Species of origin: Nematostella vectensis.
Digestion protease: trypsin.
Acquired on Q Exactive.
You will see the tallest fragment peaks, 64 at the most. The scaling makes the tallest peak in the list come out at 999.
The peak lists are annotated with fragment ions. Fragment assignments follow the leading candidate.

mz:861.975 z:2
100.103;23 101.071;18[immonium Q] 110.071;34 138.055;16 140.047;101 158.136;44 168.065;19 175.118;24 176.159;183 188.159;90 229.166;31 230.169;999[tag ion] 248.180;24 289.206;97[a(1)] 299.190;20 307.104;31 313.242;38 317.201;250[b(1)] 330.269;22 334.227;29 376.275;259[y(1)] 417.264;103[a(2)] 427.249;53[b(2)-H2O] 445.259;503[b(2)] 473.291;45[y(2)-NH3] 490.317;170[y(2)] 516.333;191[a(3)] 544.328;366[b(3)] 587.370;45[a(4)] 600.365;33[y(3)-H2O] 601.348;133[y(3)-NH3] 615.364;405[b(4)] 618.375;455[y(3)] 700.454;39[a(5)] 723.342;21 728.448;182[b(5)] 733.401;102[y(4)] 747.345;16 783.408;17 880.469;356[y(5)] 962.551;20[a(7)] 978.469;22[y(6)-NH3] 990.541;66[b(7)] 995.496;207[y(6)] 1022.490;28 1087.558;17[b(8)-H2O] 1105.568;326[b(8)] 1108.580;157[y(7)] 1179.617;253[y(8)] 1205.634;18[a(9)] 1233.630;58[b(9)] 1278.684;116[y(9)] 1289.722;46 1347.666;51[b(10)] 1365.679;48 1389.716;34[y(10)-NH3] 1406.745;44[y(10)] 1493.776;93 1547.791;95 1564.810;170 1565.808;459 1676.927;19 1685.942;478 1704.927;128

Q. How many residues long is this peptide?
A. Residues: 11.

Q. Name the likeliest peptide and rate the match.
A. (+229.16)-SQVALDFDQNK(+229.16)
Match probability: 99%
Runners-up: none found